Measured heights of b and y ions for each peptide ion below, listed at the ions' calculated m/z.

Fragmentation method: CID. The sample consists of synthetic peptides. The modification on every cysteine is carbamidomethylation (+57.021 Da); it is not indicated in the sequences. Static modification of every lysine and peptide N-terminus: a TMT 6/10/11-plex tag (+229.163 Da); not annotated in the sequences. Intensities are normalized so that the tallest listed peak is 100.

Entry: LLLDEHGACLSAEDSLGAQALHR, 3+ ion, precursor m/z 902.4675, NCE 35
BEGIN PEAKS
312.178,13.0 = y2
312.682,4.3 = y5++
343.254,6.5 = b1
376.712,32.6 = y7++
425.262,10.9 = y3
433.254,4.3 = y8++
456.338,4.3 = b2
475.779,10.9 = b6++
476.770,4.3 = y9++
496.299,10.9 = y4
504.290,17.4 = b7++
534.283,6.5 = y10++
539.808,34.8 = b8++
569.422,13.0 = b3
598.805,13.0 = y11++
619.824,30.4 = b9++
624.358,17.4 = y5
676.366,30.4 = b10++
677.839,10.9 = y13++
684.449,89.1 = b4
695.395,21.7 = y6
719.882,23.9 = b11++
734.381,19.6 = y14++
752.416,76.1 = y7
755.400,34.8 = b12++
813.492,28.3 = b5
814.396,23.9 = y15++
819.922,58.7 = b13++
849.915,23.9 = y16++
865.500,23.9 = y8
877.435,100.0 = b14++
878.426,34.8 = y17++
920.951,32.6 = b15++
946.955,17.4 = y18++
950.551,37.0 = b6
952.532,67.4 = y9
977.493,17.4 = b16++
1006.004,30.4 = b17++
1007.572,10.9 = b7
1011.477,41.3 = y19++
1041.522,19.6 = b18++
1067.559,39.1 = y10
1068.990,8.7 = y20++
1078.609,10.9 = b8
1105.552,26.1 = b19++
1125.532,4.3 = y21++
1141.070,19.6 = b20++
1182.074,8.7 = y22++
1196.602,34.8 = y11
1197.612,45.7 = b21++
1238.640,21.7 = b9
1266.142,63.0 = b22++
1267.639,34.8 = y12
1351.724,6.5 = b10
1354.671,32.6 = y13
1438.756,4.3 = b11
1509.793,2.2 = b12
1753.863,4.3 = b14
END PEAKS

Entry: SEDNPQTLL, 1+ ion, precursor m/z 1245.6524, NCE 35
BEGIN PEAKS
446.245,8.0 = b2
561.272,92.0 = b3
571.345,2.0 = y5
675.315,67.0 = b4
685.388,2.0 = y6
772.367,8.0 = b5
900.426,38.0 = b6
1001.474,61.0 = b7
1114.558,100.0 = b8
END PEAKS

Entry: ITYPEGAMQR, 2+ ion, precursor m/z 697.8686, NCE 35
BEGIN PEAKS
303.178,2.0 = y2
343.254,47.0 = b1
434.218,3.0 = y3
444.302,37.0 = b2
505.255,3.0 = y4
526.745,2.0 = y9++
562.277,98.0 = y5
607.365,58.0 = b3
691.319,5.0 = y6
704.418,2.0 = b4
788.372,84.0 = y7
833.461,63.0 = b5
890.482,12.0 = b6
951.435,36.0 = y8
961.519,36.0 = b7
1052.483,100.0 = y9
1092.560,22.0 = b8
1220.618,17.0 = b9
END PEAKS